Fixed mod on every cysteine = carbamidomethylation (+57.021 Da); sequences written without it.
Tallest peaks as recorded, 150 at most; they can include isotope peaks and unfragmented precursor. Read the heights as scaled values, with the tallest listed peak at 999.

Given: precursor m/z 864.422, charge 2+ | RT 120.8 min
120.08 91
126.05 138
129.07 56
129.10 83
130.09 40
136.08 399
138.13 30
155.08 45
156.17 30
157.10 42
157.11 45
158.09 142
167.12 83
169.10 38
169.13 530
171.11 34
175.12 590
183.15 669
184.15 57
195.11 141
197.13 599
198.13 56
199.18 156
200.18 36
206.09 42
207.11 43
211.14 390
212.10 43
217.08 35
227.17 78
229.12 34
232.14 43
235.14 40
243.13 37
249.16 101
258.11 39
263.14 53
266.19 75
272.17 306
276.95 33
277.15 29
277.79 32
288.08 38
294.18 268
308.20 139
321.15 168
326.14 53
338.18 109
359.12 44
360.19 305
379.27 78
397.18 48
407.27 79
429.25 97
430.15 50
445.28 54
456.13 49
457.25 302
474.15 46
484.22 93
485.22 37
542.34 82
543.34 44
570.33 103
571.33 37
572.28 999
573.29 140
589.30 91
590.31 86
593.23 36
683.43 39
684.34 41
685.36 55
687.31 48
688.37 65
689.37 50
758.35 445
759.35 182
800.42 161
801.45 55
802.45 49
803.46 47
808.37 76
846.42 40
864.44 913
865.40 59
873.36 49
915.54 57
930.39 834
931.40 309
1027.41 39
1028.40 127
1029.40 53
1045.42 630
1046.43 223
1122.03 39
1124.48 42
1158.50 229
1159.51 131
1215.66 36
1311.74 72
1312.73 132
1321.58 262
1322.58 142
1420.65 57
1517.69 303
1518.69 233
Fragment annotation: 136.08 imm. Y | 157.11 y1-H2O | 158.09 y1-NH3 | 167.12 int(PP-CO) | 169.13 int(PV-CO) | 175.12 y1 | 183.15 a2 | 184.15 a2 isotope | 195.11 int(PP) | 197.13 int(PV) | 198.13 int(PV) isotope | 211.14 b2 | 229.12 int(IN(+0.98)) | 235.14 int(VY-CO) | 249.16 int(YI-CO) | 258.11 int(ADA) | 263.14 int(VY) | 277.15 int(YI) | 288.08 int(N(+0.98)GD) | 294.18 int(PPV) | 308.20 b3 | 321.15 y2-NH3 | 338.18 y2 | 359.12 int(N(+0.98)GDA) | 360.19 int(PVY) | 379.27 a4 | 407.27 b4 | 457.25 int(PPVY) | 484.22 y3-NH3 | 485.22 y3-NH3 isotope | 542.34 a5 | 543.34 a5 isotope | 570.33 b5 | 571.33 b5 isotope | 572.28 y4 | 573.29 y4 isotope | 687.31 y5 | 758.35 y6 | 759.35 y6 isotope | 930.39 y8 | 931.40 y8 isotope | 1027.41 y9-H2O | 1028.40 y9-NH3 | 1029.40 y9-NH3 isotope | 1045.42 y9 | 1046.43 y9 isotope | 1158.50 y10 | 1159.51 y10 isotope | 1321.58 y11 | 1322.58 y11 isotope | 1517.69 y13 | 1518.69 y13 isotope
Sequence: LPPVYIN(+0.98)GDADAYYR [0.99]
Calculated mass: 1726.8203 Da; Bond coverage: 11 of 14; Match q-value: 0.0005

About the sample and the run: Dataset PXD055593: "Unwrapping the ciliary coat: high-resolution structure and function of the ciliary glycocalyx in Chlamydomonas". The sample was prepared from Chlamydomonas reinhardtii. Recorded for this sample: strain: M32; genotype: wild type; material: isolated cilia. Digestion enzyme: trypsin. Fragmentation was carried out by HCD, with Q Exactive HF as the instrument.